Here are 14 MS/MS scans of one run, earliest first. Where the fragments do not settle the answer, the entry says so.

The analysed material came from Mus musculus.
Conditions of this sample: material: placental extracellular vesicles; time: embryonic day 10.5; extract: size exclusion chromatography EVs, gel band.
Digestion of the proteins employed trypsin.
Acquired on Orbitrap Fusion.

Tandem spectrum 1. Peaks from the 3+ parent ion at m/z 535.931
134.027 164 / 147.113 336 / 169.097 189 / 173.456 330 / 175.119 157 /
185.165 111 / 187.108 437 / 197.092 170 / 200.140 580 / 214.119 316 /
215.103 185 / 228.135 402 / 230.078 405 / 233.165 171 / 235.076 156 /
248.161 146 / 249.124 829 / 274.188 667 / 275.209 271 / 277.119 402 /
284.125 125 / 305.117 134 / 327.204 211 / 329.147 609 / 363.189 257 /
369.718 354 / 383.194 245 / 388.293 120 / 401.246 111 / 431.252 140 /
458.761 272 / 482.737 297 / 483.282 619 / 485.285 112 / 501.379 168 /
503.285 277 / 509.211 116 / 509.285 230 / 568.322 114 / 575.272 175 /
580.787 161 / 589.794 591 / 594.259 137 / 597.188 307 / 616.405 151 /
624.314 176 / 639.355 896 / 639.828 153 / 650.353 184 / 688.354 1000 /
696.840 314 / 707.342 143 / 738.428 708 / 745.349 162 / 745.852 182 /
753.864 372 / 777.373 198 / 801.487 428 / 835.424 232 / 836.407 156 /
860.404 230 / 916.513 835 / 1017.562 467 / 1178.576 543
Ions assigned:
147.113,y1 +K
275.209,y2 +K
388.293,y3 +I
501.379,y4 +L
616.405,y5 +D
801.487,y7 +GQ
401.246,y7++
916.513,y8 +N[+0.9840]
458.761,y8++
1017.562,y9 +T
509.285,y9++
1178.576,y10 +C[+58.0055]
589.794,y10++
696.840,y12++ +DV
753.864,y13++ +N
214.119,b2 +VN
329.147,b3 +D
580.787,y10-H2O++
745.349,y13-NH3++
197.092,b2-NH3
745.852,y13-NH3++ 13C
Proposed peptide: VNDVC[+58.0055]TN[+0.9840]GQDLIKK
Confidence in the match: probable
Neutral mass: 1604.771 Da

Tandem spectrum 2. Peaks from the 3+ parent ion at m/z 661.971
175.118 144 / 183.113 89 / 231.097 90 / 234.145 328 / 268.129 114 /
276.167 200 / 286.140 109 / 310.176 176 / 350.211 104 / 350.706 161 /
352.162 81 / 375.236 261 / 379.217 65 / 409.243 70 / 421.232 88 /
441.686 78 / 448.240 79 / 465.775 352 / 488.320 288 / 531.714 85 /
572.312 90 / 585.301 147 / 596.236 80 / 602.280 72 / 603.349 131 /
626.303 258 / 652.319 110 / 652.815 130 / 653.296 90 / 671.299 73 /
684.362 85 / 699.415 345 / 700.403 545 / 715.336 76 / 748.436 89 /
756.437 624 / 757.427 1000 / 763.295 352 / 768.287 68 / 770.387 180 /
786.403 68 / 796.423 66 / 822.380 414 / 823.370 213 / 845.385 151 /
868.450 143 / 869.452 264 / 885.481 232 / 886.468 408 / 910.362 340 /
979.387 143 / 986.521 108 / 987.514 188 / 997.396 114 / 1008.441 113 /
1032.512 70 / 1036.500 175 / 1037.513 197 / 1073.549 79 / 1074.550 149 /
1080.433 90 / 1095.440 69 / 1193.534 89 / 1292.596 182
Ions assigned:
175.118,y1 +R
276.167,y2 +T
375.236,y3 +V
488.320,y4 +L
603.349,y5 +N[+0.9840]
700.403,y6 +P
350.706,y6++
757.427,y7 +G
379.217,y7++
886.468,y8 +E
987.514,y9 +T
1074.550,y10 +S
602.280,b6
763.295,b7 +C[+58.0055]
910.362,b8 +F
997.396,b9 +S
868.450,y8-H2O
869.452,y8-NH3
979.387,b9-H2O
1080.433,b10-H2O
231.097,internal TE
Proposed peptide: AADKDTC[+58.0055]FSTEGPN[+0.9840]LVTR
Confidence in the match: probable
Neutral mass: 1982.891 Da

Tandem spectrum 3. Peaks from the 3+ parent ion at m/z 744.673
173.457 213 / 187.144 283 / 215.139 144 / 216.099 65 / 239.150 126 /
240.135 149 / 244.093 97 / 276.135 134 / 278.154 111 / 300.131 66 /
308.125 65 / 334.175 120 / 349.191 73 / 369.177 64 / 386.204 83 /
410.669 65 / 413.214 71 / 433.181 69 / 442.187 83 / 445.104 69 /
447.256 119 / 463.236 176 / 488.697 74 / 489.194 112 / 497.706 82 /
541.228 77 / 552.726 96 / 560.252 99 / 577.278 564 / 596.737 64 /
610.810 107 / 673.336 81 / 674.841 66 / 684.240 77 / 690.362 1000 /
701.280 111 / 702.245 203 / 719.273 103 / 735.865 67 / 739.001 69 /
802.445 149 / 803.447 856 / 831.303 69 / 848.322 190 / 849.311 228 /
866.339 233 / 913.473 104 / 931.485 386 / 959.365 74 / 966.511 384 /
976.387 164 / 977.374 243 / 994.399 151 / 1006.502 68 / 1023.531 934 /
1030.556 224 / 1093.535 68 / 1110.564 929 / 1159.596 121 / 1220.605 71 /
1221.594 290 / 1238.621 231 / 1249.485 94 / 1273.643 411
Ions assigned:
278.154,y2 +MK
349.191,y3 +A
463.236,y4 +N
577.278,y5 +N
690.362,y6 +L
803.447,y7 +L
966.511,y8 +Y
1023.531,y9 +G
1110.564,y10 +S
1238.621,y11 +Q
386.204,b3 +QKE
719.273,b6 +N[+0.9840]GC[+58.0055]
866.339,b7 +F
994.399,b8 +Q
497.706,b8++
560.252,y5-NH3
673.336,y6-NH3
1006.502,y9-NH3
1093.535,y10-NH3
1220.605,y11-H2O
1221.594,y11-NH3
610.810,y11-H2O++
674.841,y12-H2O++
239.150,b2-H2O
240.135,b2-NH3
369.177,b3-NH3
541.228,b5-NH3
702.245,b6-NH3
848.322,b7-H2O
849.311,b7-NH3
976.387,b8-H2O
977.374,b8-NH3
488.697,b8-H2O++
489.194,b8-NH3++
552.726,b9-H2O++
596.737,b10-NH3++
1249.485,b11-NH3
739.001,precursor-NH3+++
216.099,internal QS
276.135,internal FQ
300.131,internal NNA
308.125,internal SGY
334.175,internal GYL
413.214,internal LNNA
447.256,internal GYLL
Proposed peptide: QKEN[+0.9840]GC[+58.0055]FQQSGYLLNNAMK
Confidence in the match: probable
Neutral mass: 2230.997 Da

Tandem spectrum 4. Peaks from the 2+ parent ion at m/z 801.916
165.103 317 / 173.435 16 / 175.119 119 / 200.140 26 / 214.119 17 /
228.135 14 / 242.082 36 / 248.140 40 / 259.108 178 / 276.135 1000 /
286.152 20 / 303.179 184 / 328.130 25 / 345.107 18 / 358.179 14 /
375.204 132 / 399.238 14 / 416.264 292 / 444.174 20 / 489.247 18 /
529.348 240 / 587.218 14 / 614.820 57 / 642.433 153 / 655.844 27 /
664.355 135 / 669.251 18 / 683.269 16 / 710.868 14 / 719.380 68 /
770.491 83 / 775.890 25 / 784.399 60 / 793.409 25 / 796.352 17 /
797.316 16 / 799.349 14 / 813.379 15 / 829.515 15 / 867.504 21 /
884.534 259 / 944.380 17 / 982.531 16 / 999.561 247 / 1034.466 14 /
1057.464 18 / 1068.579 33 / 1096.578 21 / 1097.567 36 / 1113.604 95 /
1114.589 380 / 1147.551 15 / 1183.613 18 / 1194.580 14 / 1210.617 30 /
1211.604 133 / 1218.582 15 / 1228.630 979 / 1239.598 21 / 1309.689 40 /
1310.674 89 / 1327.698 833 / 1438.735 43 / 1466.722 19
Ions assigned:
175.119,y1 +R
303.179,y2 +Q
416.264,y3 +L
529.348,y4 +L
642.433,y5 +L
770.491,y6 +Q
884.534,y7 +N
999.561,y8 +D
1114.589,y9 +N[Deamidated]
1228.630,y10 +N
614.820,y10++
1327.698,y11 +V
664.355,y11++
276.135,b2 +FQ
375.204,b3 +V
489.247,b4 +N
286.152,y2-NH3
399.238,y3-NH3
867.504,y7-NH3
982.531,y8-NH3
1096.578,y9-H2O
1097.567,y9-NH3
1210.617,y10-H2O
1211.604,y10-NH3
1309.689,y11-H2O
1310.674,y11-NH3
655.844,y11-NH3++
1438.735,y12-NH3
719.380,y12-H2O++
259.108,b2-NH3
358.179,b3-NH3
944.380,b8-NH3
1057.464,b9-NH3
248.140,a2
793.409,precursor-NH3++
200.140,internal QV-CO
214.119,internal VN
228.135,internal QV
345.107,internal NN[Deamidated]D
444.174,internal VNN[Deamidated]D
Proposed peptide: FQVNN[Deamidated]DNQLLLQR
Confidence in the match: probable
Monoisotopic mass: 1601.8162 Da | Bond coverage: 11 of 12 | Neutral mass: 1601.817 Da | Order taken from the database: F1-Q2

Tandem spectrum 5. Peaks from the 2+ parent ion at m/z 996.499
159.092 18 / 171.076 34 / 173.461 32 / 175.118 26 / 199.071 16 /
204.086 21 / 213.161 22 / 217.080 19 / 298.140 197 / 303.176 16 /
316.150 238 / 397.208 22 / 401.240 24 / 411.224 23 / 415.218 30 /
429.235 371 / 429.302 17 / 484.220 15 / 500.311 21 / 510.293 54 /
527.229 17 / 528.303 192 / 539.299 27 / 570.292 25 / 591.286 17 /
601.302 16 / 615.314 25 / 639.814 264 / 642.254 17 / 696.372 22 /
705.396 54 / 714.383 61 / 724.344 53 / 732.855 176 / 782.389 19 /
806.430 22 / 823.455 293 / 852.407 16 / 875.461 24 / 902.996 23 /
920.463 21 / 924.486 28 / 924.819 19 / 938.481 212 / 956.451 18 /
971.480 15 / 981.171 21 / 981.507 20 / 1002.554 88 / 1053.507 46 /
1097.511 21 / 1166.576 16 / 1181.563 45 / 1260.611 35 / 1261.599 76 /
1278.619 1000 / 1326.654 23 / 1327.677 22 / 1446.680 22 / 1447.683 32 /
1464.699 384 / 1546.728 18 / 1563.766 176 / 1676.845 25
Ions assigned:
175.118,y1 +R
303.176,y2 +Q
539.299,y4 +HV
823.455,y7 +GLN
938.481,y8 +N[Deamidated]
1053.507,y9 +D
1181.563,y10 +Q
591.286,y10++
1278.619,y11 +P
639.814,y11++
1464.699,y12 +W
732.855,y12++
1563.766,y13 +V
782.389,y13++
1676.845,y14 +I
217.080,b2 +DT
316.150,b3 +V
429.235,b4 +I
528.303,b5 +V
714.383,b6 +W
806.430,y7-NH3
1260.611,y11-H2O
1261.599,y11-NH3
1446.680,y12-H2O
1447.683,y12-NH3
724.344,y12-NH3++
1546.728,y13-NH3
199.071,b2-H2O
298.140,b3-H2O
411.224,b4-H2O
510.293,b5-H2O
696.372,b6-H2O
401.240,a4
500.311,a5
213.161,internal VI
527.229,internal WPQD
159.092,immonium W
Proposed peptide: DTVIVWPQDN[Deamidated]GLNHVQR
Confidence in the match: secure
Monoisotopic mass: 1990.9861 Da | Bond coverage: 12 of 16 | Neutral mass: 1990.983 Da | Order taken from the database: D1-T2, G11-N13, H14-V15

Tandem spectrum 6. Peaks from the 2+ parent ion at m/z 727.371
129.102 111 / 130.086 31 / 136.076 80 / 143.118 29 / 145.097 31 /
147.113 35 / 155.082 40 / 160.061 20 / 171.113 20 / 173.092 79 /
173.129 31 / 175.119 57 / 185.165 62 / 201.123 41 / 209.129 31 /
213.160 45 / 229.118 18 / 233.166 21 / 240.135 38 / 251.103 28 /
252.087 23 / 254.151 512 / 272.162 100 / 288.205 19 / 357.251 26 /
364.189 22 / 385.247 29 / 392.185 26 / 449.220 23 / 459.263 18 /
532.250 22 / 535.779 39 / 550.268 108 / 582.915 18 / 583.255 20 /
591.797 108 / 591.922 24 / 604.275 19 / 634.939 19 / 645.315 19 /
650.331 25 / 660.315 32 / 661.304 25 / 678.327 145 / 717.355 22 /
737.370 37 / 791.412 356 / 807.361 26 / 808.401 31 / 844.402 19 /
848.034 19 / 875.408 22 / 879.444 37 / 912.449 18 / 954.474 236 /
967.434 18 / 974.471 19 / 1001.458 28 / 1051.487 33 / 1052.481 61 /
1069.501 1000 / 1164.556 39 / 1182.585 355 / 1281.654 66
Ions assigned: -
Proposed peptide: no peptide assigned
Neutral mass: 1452.727 Da

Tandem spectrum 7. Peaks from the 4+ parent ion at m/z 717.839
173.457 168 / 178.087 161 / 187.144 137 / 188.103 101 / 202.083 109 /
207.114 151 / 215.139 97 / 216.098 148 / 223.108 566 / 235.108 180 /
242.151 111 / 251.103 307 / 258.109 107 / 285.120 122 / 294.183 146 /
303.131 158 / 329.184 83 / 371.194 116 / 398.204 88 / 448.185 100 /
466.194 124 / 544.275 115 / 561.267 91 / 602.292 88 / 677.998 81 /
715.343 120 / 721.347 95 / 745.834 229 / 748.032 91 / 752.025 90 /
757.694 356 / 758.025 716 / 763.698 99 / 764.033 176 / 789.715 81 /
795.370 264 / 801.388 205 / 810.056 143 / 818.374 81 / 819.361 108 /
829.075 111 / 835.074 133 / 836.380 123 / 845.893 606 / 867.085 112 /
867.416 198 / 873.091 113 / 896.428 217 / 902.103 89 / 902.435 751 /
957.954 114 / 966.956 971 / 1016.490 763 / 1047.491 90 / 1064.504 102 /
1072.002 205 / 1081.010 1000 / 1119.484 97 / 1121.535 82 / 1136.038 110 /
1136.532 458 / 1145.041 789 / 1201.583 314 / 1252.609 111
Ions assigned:
294.183,y2 +FK
544.275,y4 +SY
1119.484,y8
745.834,y11++ +QKD
795.370,y12++ +V
845.893,y13++ +T
902.435,y14++ +L
966.956,y15++ +E
1016.490,y16++ +V
677.998,y16+++
1081.010,y17++ +E
1145.041,y18++ +Q
763.698,y18+++
1201.583,y19++ +L
801.388,y19+++
835.074,y20+++ +T
873.091,y21+++ +N
902.103,y22+++ +S
251.103,b2 +YS
466.194,b4 +NT
836.380,b7 +LQE
957.954,y15-H2O++
1072.002,y17-H2O++
1136.038,y18-H2O++
1136.532,y18-NH3++
448.185,b4-H2O
561.267,b5-H2O
818.374,b7-H2O
819.361,b7-NH3
223.108,a2
187.144,internal TL-CO
188.103,internal NT-CO
202.083,internal SN
215.139,internal TL
216.098,internal NT
242.151,internal LQ
258.109,internal QE
285.120,internal SNT-H2O
303.131,internal SNT
329.184,internal NTL
371.194,internal LQE
764.033,y18+++ 13C
Proposed peptide: YSNTLQEVELTVQKDREC[+58.0055]ESYFK at M+1
Confidence in the match: probable
Neutral mass: 2867.327 Da (M+1 peak)

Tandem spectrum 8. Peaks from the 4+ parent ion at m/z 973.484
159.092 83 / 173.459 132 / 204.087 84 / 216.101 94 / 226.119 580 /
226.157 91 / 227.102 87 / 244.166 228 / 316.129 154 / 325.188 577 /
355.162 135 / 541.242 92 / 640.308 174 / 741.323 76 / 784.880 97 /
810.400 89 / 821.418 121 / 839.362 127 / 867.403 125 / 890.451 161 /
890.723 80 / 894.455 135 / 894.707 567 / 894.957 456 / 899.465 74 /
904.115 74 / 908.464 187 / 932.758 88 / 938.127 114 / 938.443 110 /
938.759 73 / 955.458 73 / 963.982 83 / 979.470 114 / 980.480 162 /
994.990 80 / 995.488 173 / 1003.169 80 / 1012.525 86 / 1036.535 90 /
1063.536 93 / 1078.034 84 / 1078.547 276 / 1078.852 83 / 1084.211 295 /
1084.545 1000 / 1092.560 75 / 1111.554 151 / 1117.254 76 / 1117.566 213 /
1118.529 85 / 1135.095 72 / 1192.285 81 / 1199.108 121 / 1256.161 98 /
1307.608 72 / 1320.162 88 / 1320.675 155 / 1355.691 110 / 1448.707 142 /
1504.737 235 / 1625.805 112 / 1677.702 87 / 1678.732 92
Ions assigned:
244.166,y2 +PK
908.464,y8
995.488,y9 +S
1012.525,y19++
1078.034,y20++ +M
1199.108,y22++ +EL
1320.162,y24++ +EL
1355.691,y25++ +A
904.115,y25+++
1448.707,y26++ +W
1625.805,y29++ +PEQ
1084.211,y29+++
1117.254,y30+++ +V
1192.285,y32+++ +PQ
894.455,y32++++
316.129,b2 +WE
541.242,b4 +PQ
640.308,b5 +V
226.157,y2-H2O
890.451,y17-NH3++
325.188,internal PQV
355.162,internal EPQ
741.323,internal PEQWAE
159.092,immonium W
894.707,y32++++ 13C
894.957,y32++++ 13C2
1078.547,y20++ 13C
1084.545,y29+++ 13C
1320.675,y24++ 13C
Proposed peptide: WEPQVPEQWAELELMVQRPGPVSAHSPC[+58.0055]GHVLPK at M+1
Confidence in the match: probable
Neutral mass: 3889.907 Da (M+1 peak)

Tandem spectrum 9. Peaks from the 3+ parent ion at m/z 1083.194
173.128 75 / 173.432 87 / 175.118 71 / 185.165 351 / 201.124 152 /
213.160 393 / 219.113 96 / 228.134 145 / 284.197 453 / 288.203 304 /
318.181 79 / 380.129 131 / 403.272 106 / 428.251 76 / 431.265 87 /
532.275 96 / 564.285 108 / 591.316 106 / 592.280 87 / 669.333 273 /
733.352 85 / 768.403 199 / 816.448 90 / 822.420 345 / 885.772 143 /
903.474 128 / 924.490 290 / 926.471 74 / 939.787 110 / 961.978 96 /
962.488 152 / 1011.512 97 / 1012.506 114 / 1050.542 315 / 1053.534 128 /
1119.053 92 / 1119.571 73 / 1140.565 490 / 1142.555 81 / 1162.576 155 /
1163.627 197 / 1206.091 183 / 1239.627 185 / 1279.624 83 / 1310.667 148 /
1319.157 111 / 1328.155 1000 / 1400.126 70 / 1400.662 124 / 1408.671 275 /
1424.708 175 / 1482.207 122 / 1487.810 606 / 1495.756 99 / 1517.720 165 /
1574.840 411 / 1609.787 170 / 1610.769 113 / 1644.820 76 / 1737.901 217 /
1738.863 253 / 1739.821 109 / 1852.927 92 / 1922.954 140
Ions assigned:
175.118,y1 +R
288.203,y2 +L
532.275,y4 +ED
669.333,y5 +H
768.403,y6 +V
924.490,y8 +GV
1053.534,y9 +E
1140.565,y10 +S
1239.627,y11 +V
1310.667,y12 +A
1424.708,y13 +N
1495.756,y14 +A
1609.787,y15 +N
926.471,y17++ +LE
1922.954,y18 +A
961.978,y18++
1011.512,y19++ +V
1119.053,y21++ +SQ
1162.576,y22++ +S
1206.091,y23++ +S
1279.624,y24++ +F
1328.155,y25++ +P
1408.671,y26++ +C[+58.0055]
1482.207,y27++ +F
1517.720,y28++ +A
213.160,b2 +LV
284.197,b3 +A
431.265,b4 +F
592.280,b5 +C[+58.0055]
1319.157,y25-H2O++
1400.126,y26-NH3++
185.165,a2
403.272,a4
564.285,a5
219.113,internal AF
228.134,internal QV
318.181,internal VAF
380.129,internal AFC[+58.0055]
962.488,y18++ 13C
1119.571,y21++ 13C
1610.769,y15 13C
Proposed peptide: LVAFC[+58.0055]PFSSSQVALENANAVSEGVVHEDLR at M+1
Confidence in the match: probable
Neutral mass: 3246.560 Da (M+1 peak)

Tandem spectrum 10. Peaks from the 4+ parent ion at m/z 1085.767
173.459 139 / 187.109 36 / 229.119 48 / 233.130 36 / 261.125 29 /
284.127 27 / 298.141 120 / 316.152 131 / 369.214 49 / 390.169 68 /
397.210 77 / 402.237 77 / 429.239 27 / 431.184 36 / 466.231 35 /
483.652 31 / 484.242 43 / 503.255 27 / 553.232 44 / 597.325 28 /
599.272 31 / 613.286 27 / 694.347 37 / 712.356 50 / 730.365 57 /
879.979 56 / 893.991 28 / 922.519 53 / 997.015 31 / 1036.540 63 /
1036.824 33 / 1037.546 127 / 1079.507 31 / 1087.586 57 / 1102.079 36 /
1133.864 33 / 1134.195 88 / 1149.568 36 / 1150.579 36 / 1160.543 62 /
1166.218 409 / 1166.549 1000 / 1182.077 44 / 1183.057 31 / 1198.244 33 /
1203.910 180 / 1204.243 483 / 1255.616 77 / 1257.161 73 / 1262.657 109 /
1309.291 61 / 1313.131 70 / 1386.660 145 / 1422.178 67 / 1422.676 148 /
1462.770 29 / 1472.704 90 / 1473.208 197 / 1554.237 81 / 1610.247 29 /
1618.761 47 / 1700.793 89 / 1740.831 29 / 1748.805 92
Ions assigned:
893.991,y16++
1037.546,y19++ +ASE
1182.077,y21++ +C[+58.0055]Q
1255.616,y22++ +F
1313.131,y23++ +D
1386.660,y24++ +F
1422.178,y25++ +A
1472.704,y26++ +T
1554.237,y27++ +Y
1618.761,y28++ +E
1079.507,y28+++
1133.864,y29+++ +Y
1748.805,y30++ +P
1166.218,y30+++
1203.910,y31+++ +L
229.119,b2 +LD
316.152,b3 +S
730.365,b7
1610.247,y28-NH3++
298.141,b3-H2O
397.210,b4-H2O
613.286,b6-H2O
712.356,b7-H2O
390.169,internal PYE
429.239,internal ESVL
431.184,internal DSVE
503.255,internal LPYE
553.232,internal PYEY
1134.195,y29+++ 13C
1166.549,y30+++ 13C
1204.243,y31+++ 13C
1422.676,y25++ 13C
1473.208,y26++ 13C
Proposed peptide: LDSVESVLPYEYTAFDFC[+58.0055]QASEGKRPSENLGQVLFGER at M+1
Confidence in the match: probable
Neutral mass: 4339.039 Da (M+1 peak)

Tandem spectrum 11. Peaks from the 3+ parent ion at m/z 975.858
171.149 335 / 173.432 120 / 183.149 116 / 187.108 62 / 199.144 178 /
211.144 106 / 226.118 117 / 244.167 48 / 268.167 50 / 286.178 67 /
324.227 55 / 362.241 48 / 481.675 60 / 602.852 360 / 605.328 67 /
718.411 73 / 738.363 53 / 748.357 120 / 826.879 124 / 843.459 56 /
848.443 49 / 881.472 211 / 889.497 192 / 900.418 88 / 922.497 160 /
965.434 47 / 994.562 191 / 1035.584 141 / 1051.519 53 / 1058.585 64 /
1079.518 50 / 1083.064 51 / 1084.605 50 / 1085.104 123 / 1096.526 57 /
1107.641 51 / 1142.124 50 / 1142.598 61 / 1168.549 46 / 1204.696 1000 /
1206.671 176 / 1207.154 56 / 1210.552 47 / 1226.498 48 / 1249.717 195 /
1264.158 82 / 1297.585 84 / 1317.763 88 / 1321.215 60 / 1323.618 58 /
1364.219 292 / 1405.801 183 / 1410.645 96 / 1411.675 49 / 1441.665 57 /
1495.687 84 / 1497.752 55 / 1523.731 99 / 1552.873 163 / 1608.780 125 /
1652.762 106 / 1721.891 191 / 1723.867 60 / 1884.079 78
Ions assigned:
362.241,y3 +SKK
605.328,y5 +QD
718.411,y6 +I
881.472,y7 +Y
994.562,y8 +L
1107.641,y9 +L
1204.696,y10 +P
602.852,y10++
1317.763,y11 +I
1884.079,y16
1084.605,y18++ +FH
1142.124,y19++ +N[Deamidated]
1264.158,y21++ +DE
1364.219,y23++ +SL
199.144,b2 +VV
286.178,b3 +S
1495.687,b13
748.357,b13++
1608.780,b14 +L
1721.891,b15 +I
268.167,b3-H2O
171.149,a2
183.149,internal PL-CO
187.108,internal VS
211.144,internal PL
324.227,internal LIP
1085.104,y18++ 13C
Proposed peptide: VVSLDEN[Deamidated]FHPLNELIPLLYIQDSKK
Confidence in the match: probable
Other contenders: VVSLDENFHPLN[Deamidated]ELIPLLYIQDSKK [outside chance]
Localization is not certain.
Monoisotopic mass: 2924.5535 Da | Bond coverage: 15 of 24 | Neutral mass: 2924.552 Da | Order taken from the database: D5-E6, F8-H9, P10-E13, Q21-D22, S23-K25

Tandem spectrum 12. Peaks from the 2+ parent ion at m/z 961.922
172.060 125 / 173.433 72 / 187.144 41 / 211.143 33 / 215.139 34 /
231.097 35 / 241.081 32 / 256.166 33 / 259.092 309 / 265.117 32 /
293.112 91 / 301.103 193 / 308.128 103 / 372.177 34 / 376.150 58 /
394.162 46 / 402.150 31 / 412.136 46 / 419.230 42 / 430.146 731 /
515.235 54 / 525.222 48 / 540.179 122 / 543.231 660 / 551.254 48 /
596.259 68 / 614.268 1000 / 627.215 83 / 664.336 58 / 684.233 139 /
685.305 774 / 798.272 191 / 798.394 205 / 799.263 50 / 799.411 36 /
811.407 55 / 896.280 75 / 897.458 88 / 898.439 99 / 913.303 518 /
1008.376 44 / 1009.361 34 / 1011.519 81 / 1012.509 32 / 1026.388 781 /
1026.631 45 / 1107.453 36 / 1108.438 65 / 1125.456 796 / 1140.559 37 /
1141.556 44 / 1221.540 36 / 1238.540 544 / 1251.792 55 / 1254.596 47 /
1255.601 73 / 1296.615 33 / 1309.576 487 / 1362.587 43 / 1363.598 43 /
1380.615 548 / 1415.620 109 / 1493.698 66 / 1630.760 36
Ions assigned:
551.254,y5
664.336,y6 +L
811.407,y7 +F
898.439,y8 +S
1011.519,y9 +L
1140.559,y10 +E
1255.601,y11 +N[+0.9840]
1630.760,y14 +TLC[+58.0055]
293.112,b2 +YE
394.162,b3 +T
1238.540,y11-NH3
376.150,b3-H2O
1008.376,b8-NH3
265.117,a2
1012.509,y9 13C
1141.556,y10 13C
Proposed peptide: YETLC[+58.0055]N[+0.9840]ELSFLSDAMK
Confidence in the match: probable
Neutral mass: 1921.829 Da

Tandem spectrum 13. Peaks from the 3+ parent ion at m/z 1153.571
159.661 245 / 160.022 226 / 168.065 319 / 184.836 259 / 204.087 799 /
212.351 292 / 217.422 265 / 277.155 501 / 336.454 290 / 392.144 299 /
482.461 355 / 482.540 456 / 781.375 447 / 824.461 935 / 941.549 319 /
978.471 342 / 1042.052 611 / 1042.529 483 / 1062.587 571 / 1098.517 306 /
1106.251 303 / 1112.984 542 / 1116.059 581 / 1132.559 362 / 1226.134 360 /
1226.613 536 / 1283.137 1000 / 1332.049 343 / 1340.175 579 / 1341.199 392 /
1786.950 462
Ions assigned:
824.461,y7
1062.587,y9 +HT
1042.529,y18++
1116.059,y19++ +F
1283.137,y22++ +NGY
277.155,b2 +LY
781.375,b6
392.144,internal EFD
Proposed peptide: LYEFDLINGYFPTVN[Deamidated]YTTMIHTPENPVIR
Confidence in the match: favoured
Neutral mass: 3457.691 Da

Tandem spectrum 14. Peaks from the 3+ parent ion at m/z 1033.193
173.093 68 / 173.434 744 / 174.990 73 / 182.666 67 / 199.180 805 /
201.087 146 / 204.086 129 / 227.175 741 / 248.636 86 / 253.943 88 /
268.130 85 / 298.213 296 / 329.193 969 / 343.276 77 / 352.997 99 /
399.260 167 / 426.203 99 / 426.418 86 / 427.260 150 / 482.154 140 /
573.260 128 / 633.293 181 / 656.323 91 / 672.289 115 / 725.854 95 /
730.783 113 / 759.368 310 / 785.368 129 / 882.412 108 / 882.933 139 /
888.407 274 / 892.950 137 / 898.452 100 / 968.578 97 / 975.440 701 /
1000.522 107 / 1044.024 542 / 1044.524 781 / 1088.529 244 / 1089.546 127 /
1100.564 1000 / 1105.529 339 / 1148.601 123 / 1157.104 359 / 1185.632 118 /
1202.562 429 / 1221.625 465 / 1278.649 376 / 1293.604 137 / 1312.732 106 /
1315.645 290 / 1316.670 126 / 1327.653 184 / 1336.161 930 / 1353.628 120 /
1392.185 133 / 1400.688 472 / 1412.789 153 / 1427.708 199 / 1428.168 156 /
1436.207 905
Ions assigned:
329.193,y3 +GPR
573.260,y5 +ED
759.368,y7 +SV
888.407,y8 +E
975.440,y9 +S
1088.529,y10 +L
1202.562,y11 +N
1315.645,y12 +I
1000.522,y18++
1044.024,y19++ +S
1100.564,y20++ +I
1157.104,y21++ +I
1221.625,y22++ +E
1278.649,y23++ +N
1336.161,y24++ +N[Deamidated]
1400.688,y25++ +E
1436.207,y26++ +A
227.175,b2 +LL
298.213,b3 +A
427.260,b4 +E
656.323,b6 +N[Deamidated]N
785.368,b7 +E
898.452,b8 +I
426.203,y4-H2O
1148.601,y21-NH3++
1392.185,y25-NH3++
1427.708,y26-NH3++
199.180,a2
399.260,a4
173.093,internal AE-CO
201.087,internal AE
1044.524,y19++ 13C
1089.546,y10 13C
1316.670,y12 13C
Proposed peptide: LLAEN[Deamidated]NEIISNIRDSVINLSESVEDGPR
Confidence in the match: probable
Other contenders: LLAENN[Deamidated]EIISNIRDSVINLSESVEDGPR [outside chance]
Localization is not certain.
Monoisotopic mass: 3096.5575 Da | Bond coverage: 17 of 27 | Neutral mass: 3096.557 Da | Order taken from the database: N11-V16, S22-V23, E24-D25, G26-R28